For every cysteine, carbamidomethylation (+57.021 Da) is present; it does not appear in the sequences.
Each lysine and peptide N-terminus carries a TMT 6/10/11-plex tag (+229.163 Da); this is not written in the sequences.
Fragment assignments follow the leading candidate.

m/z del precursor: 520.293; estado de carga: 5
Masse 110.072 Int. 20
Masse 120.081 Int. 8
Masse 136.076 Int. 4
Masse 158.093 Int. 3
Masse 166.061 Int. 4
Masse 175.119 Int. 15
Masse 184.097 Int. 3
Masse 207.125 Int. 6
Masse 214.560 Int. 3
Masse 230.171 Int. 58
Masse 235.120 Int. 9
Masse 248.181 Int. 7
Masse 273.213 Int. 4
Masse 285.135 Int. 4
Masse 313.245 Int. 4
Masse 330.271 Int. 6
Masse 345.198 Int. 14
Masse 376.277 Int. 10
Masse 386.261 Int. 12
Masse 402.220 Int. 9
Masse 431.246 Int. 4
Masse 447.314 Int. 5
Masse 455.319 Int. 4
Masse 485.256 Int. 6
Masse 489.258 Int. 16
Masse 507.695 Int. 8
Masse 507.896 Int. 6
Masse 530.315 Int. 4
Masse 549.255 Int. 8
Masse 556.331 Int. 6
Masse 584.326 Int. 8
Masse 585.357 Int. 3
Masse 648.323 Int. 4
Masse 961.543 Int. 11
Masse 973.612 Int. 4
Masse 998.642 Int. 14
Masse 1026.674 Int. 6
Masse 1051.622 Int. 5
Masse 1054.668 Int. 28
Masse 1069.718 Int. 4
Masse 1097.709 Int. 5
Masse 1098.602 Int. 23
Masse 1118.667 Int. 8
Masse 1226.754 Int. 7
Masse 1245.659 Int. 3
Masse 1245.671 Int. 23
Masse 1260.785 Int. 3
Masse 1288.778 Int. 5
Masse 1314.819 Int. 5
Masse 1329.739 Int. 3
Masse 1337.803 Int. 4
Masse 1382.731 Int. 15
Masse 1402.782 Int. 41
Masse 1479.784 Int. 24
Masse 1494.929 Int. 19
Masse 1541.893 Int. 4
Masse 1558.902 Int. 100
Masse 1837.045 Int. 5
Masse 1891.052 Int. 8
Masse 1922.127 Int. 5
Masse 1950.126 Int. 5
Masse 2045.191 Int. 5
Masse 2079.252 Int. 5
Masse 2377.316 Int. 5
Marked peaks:
ion	m/z
y1 +R	175.119
y3 +WQ	489.258
y5 +KD	961.543
y6 +H	1098.602
y7 +F	1245.671
y8 +H	1382.731
y9 +P	1479.784
y10 +K	1837.045
y11 +L	1950.126
b1 +N(deam)	345.198
b2 +G	402.220
b3 +M(ox)	549.255
b4 +V	648.323
b6 +LK	1118.667
y1-17	158.093
b3-64	485.256
b4-64	584.326
b6-64	1054.668
b8-64	1288.778
b12-64	2045.191
imm(H)	110.072
imm(F)	120.081
intact tag	230.171
Likeliest peptide: N(deam)GM(ox)VLKPHFHKDWQR [99%]
PTMs: deamidation on N1 and oxidation on M3
Elemental formula: C110[13C]12H188N29[15N]3O28S
Intensity explained: 47%
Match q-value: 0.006
Protein match: Large ribosomal subunit protein eL13 (RPL13, P26373)
Location: 6-20
Taxon: Homo sapiens
Precursor neutral mass: 2596.429 Da

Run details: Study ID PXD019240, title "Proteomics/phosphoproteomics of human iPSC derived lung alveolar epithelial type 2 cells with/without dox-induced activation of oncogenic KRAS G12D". The biological source of the sample is Homo sapiens. Cleaved with trypsin. Acquired on Q Exactive HF-X. Fragments with a clear isotope pattern were recalculated as singly charged ions.